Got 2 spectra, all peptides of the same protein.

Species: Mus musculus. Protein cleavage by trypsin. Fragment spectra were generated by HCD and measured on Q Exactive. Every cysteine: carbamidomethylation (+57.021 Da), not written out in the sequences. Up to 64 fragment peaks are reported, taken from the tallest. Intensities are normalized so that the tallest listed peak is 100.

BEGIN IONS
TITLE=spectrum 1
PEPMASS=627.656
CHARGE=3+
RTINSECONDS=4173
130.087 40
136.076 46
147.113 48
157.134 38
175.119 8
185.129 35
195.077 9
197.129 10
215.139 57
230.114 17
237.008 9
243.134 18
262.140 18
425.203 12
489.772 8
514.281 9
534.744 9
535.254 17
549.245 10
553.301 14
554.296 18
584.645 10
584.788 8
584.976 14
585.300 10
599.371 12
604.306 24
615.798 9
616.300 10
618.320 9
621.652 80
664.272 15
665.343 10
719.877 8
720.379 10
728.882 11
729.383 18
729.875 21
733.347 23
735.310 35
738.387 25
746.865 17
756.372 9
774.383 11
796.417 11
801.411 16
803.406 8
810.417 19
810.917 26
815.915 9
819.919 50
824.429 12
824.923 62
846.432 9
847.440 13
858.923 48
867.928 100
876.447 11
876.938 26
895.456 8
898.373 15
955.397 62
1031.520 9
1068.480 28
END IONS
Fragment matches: y1-NH3 = 130.087 | Imm-Y = 136.076 | y1 = 147.113 | a2 = 215.139 | b2 = 243.134 | y2 = 262.140 | y3 = 425.203 | y8++ = 489.772 | y9++ = 554.296 | y14+++ = 584.645 | y14+++ isotope = 584.976 | b10++ = 615.798 | b10++ isotope = 616.300 | precursor-H2O+++ = 621.652 | b12-H2O++ = 719.877 | b12-H2O++ isotope = 720.379 | b12++ = 728.882 | y12-H2O++ = 729.383 | y12-NH3++ = 729.875 | y12++ = 738.387 | b6-H2O = 756.372 | b6 = 774.383 | b13-H2O++ = 801.411 | b13++ = 810.417 | y13-H2O++ = 810.917 | y13++ = 819.919 | b14-H2O++ = 858.923 | b14++ = 867.928
Possible identities:
- EIYPRDENGRIIYDK, probability 0.99

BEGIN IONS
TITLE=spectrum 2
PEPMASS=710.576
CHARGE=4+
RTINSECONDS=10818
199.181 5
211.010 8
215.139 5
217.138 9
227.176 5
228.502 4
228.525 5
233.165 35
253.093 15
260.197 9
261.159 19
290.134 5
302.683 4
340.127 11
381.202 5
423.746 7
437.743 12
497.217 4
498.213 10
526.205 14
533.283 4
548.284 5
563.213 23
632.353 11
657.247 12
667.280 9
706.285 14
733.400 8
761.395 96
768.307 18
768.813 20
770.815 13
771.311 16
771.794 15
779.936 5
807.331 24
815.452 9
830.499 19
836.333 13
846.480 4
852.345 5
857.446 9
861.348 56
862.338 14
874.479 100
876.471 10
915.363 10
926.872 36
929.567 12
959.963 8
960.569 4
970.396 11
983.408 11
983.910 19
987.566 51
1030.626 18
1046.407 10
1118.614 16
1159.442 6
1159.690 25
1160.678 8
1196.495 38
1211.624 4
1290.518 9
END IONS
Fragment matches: LL-CO internal = 199.181 | LL internal = 227.176 | DH internal = 253.093 | SDH internal = 340.127 | b6++ = 381.202 | b7++ = 437.743 | PFHD internal = 497.217 | WSDH internal = 526.205 | b4 = 533.283 | RYVE internal = 548.284 | y4 = 563.213 | b5 = 632.353 | y10++ = 667.280 | a6 = 733.400 | b6 = 761.395 | y12++ = 768.307 | y12++ isotope = 768.813 | y6 = 807.331 | a7 = 846.480 | y13-H2O++ = 852.345 | b7-NH3 = 857.446 | y13++ = 861.348 | b7 = 874.479 | y14++ = 926.872 | y7 = 970.396 | y15++ = 983.408 | y15++ isotope = 983.910 | b8 = 987.566 | b9 = 1118.614 | y9 = 1196.495
Possible identities:
- NVRYVELLMWSDHPEYPFHDEY, probability 0.99

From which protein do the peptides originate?
Aldo-keto reductase family 1 member D1 (Akr1d1, Q8VCX1).

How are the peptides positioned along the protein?
EIYPRDENGRIIYDK (129-143), NVRYVELLMWSDHPEYPFHDEY (304-325).

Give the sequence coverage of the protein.
Coverage by residue: 37 of 325 (11%).